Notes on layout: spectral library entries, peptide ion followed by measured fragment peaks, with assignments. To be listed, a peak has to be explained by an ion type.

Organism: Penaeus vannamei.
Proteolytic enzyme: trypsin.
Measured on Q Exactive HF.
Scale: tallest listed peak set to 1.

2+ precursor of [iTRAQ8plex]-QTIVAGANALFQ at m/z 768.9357
(101.071, 0.07) "immonium Q"
(129.065, 0.08) "y1-H2O"
(130.049, 0.35) "y1-NH3"
(147.076, 1.00) "y1"
(158.092, 0.05) "internal AN-CO"
(171.112, 0.04) "internal VA"
(186.087, 0.11) "internal AN"
(228.133, 0.07) "internal VAG"
(243.107, 0.15) "internal GAN"
(261.157, 0.05) "internal LF"
(277.116, 0.16) "y2-NH3"
(294.143, 0.75) "y2"
(314.144, 0.22) "internal AGAN"
(433.267, 0.28) "b1"
(516.305, 0.12) "b2-H2O"
(534.314, 0.22) "b2"
(619.409, 0.05) "a3"
(629.384, 0.09) "b3-H2O"
(647.399, 0.46) "b3"
(746.466, 0.52) "b4"
(817.503, 0.38) "b5"
(874.523, 0.26) "b6"
(945.565, 0.22) "b7"
(1059.605, 0.20) "b8"
(1130.642, 0.34) "b9"
(1243.709, 0.05) "b10"
Estimated probability: 0.99